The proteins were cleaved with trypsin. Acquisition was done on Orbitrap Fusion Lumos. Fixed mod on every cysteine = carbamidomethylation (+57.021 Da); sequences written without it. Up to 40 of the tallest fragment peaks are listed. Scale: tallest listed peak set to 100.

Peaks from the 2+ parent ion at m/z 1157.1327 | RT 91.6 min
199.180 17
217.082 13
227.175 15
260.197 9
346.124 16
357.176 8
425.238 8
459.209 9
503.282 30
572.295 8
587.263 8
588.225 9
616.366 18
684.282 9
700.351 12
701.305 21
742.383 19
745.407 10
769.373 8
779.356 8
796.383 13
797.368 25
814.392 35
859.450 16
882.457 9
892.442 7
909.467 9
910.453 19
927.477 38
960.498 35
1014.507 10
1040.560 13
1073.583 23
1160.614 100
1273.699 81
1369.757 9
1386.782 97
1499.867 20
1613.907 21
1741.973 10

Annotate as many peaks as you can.
y10 1160.614
y12 1386.782
y11 1273.699
b8 927.477
y8 960.498
b7 814.392
y4 503.282
b7-NH3 797.368
y9 1073.583
y14 1613.907
y13 1499.867
b8-NH3 910.453
y5 616.366
a2 199.180
y7 859.450
internal SEE 346.124
b2 227.175
internal SE 217.082
b7-H2O 796.383
b9 1040.560
b6 700.351
y15 1741.973
y6 745.407
b8-H2O 909.467
internal LSEE 459.209
y2 260.197
y12-NH3 1369.757
internal NEI 357.176
b5 572.295
b4-H2O 425.238

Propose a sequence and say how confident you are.
LLSEEQNIIISLTNEINELK
Confidence: 0.99
Alternatives: none